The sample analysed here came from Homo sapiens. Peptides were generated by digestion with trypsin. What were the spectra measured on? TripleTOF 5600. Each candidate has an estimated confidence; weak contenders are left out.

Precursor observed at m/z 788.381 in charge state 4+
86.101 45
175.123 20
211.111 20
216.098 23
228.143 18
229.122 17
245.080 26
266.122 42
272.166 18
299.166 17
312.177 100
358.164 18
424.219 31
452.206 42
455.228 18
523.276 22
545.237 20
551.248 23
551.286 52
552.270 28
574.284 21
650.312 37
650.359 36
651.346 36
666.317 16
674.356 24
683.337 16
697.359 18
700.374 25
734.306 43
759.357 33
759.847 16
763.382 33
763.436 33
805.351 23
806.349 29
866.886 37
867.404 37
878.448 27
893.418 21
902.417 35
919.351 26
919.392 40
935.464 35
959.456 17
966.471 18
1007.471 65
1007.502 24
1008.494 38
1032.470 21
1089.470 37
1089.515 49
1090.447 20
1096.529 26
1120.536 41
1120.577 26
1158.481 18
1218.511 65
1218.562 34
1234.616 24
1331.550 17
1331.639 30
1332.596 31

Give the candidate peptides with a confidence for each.
1. AGHWVVLDELNLASQSVLEGLNAC[Carbamidomethyl]FDHR (0.99)

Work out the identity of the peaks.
[(216.098, "internal SQ"), (266.122, "b3"), (312.177, "y2"), (358.164, "internal LDE"), (452.206, "b4"), (574.284, "y4"), (666.317, "y11++"), (674.356, "b12++"), (734.306, "y5"), (759.357, "y13++"), (763.436, "b7"), (805.351, "y6"), (878.448, "b8"), (893.418, "y16-H2O++"), (902.417, "y16++"), (919.392, "y7"), (1007.471, "y18-NH3++"), (1007.502, "b9"), (1032.470, "y8"), (1089.470, "y9"), (1120.577, "b10"), (1218.511, "y10"), (1234.616, "b11"), (1331.639, "y11")]

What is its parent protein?
Midasin (MDN1, Q9NU22), residues 1816 to 1843.

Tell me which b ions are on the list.
b3, b4, b7, b8, b9, b10, b11 and b12.